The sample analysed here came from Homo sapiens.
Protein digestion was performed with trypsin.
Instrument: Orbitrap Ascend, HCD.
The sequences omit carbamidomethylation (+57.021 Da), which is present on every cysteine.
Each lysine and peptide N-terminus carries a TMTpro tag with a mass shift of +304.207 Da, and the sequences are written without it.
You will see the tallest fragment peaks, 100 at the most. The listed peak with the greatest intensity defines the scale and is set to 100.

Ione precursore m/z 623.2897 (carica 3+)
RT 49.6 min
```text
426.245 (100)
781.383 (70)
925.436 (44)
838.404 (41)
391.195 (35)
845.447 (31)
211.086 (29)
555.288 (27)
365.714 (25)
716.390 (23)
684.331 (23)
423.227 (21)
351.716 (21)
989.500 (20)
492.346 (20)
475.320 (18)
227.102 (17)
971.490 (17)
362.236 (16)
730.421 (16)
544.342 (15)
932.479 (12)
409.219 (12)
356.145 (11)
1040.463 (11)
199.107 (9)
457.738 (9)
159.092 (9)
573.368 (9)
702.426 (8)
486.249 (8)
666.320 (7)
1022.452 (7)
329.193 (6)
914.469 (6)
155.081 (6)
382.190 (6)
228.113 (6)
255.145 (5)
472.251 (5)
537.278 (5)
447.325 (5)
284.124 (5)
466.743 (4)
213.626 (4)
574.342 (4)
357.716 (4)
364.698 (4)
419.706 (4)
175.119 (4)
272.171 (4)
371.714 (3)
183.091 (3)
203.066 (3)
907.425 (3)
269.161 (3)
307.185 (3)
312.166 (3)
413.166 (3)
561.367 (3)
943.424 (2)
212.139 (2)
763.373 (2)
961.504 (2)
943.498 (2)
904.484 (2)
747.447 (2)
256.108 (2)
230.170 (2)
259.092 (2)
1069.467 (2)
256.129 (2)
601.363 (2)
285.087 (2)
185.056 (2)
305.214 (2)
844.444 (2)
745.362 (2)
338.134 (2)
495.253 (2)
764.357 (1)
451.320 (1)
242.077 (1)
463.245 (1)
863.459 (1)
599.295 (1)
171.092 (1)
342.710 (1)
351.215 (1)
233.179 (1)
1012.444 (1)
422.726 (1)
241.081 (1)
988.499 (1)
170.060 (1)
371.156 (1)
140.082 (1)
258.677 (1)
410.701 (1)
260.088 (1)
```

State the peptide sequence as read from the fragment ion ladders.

At charge 3+, a precursor m/z of 623.2897 gives a neutral mass of 1866.847 Da.

From a start of water plus a proton (19.018), the y ions read from the C-terminal end:
y1 175.119: +156.101 = R
y2 272.171: +97.052 = P
y3 329.193: +57.022 = G
y4 426.245: +97.052 = P
y5 555.288: +129.043 = E
y6 684.331: +129.043 = E
y7 781.383: +97.052 = P
y8 838.404: +57.021 = G
y9 925.436: +87.032 = S
y10 1040.463: +115.027 = D
Remainder from the last y ion to MH+: 827.39 = a stretch that the mass alone does not identify

Here is the b series, read from the N-terminus and starting from a proton (1.007):
b1 362.236: +361.229 = G with the terminal +304.21
b2 475.320: +113.084 = L/I
b ion 943.424: +468.104 = a stretch that the mass alone does not identify

Between the cleavages of b 475.320 and y 1040.463, by the precursor mass: 353.08 = a stretch that the mass alone does not identify

From these steps alone: GL<gap 353.08>DSGPEEPGPR. Mass does not tell L from I, so L stands for either.

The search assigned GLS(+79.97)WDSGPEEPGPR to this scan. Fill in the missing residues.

The gap of 353.08 is S(+79.97)W, calculated 353.078.
Peptide mass: 1866.847 Da (calculated).

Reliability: 99%
Annotation: 155.081 is int. GP | 159.092 is imm W | 175.119 is y1 | 185.056 is int. DS-H2O | 199.107 is int. PE-CO | 203.066 is int. DS | 213.626 is y4 2+ | 227.102 is int. PE | 241.081 is int. EE-H2O | 242.077 is int. DSG-H2O | 255.145 is y2-NH3 | 259.092 is int. EE | 260.088 is int. DSG | 272.171 is y2 | 284.124 is int. GPE | 305.214 is tag ion | 312.166 is y3-NH3 | 329.193 is y3 | 338.134 is int. PEE-H2O | 356.145 is int. PEE | 362.236 is b1 | 371.156 is int. SGPE | 382.190 is y7-H2O 2+ | 391.195 is y7 2+ | 409.219 is y4-NH3 | 410.701 is y8-H2O 2+ | 413.166 is int. GPEE | 419.706 is y8 2+ | 426.245 is y4 | 447.325 is a2 | 475.320 is b2 | 537.278 is y5-H2O | 544.342 is b3-H3PO4 | 555.288 is y5 | 666.320 is y6-H2O | 684.331 is y6 | 730.421 is b4-H3PO4 | 763.373 is y7-H2O | 764.357 is y7-NH3 | 781.383 is y7 | 838.404 is y8 | 845.447 is b5-H3PO4 | 907.425 is y9-H2O | 925.436 is y9 | 932.479 is b6-H3PO4 | 943.424 is b5 | 989.500 is b7-H3PO4 | 1012.444 is b6-H2O | 1022.452 is y10-H2O | 1040.463 is y10 | 1069.467 is b7-H2O